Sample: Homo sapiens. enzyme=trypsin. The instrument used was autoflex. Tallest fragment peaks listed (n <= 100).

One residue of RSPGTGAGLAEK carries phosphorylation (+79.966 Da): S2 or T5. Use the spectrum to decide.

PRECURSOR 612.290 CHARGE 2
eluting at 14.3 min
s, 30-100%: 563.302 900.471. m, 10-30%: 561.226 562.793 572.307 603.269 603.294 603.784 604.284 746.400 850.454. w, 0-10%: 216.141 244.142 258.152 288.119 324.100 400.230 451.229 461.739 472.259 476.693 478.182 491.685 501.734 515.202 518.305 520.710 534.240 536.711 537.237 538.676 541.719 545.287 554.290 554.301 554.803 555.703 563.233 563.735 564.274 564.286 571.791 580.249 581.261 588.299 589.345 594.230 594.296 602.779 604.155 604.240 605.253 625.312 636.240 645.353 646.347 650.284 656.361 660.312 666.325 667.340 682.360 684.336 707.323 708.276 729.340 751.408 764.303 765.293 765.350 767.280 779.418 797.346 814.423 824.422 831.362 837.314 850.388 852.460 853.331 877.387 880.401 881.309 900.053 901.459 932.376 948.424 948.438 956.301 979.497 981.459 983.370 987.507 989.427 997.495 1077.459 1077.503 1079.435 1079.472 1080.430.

b2 at 324.100, y8 at 746.400 and y10 at 900.471: consistent with S2, not with T5. The modification is placed on S2, which gives RS[Phospho]PGTGAGLAEK.

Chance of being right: 0.99
Ion assignments: y7 at 645.353 | y8 at 746.400 | y10 at 900.471 | y11^2+ at 534.240 | b2 at 324.100 | b4 at 478.182 | b6 at 636.240 | b8 at 764.303 | b9 at 877.387 | b10 at 948.424 | b11 at 1077.459 | b8-H3PO4 at 666.325 | b9-H3PO4 at 779.418 | b10-H3PO4 at 850.454 | b11-H3PO4 at 979.497 | precursor-H3PO4^2+ at 563.302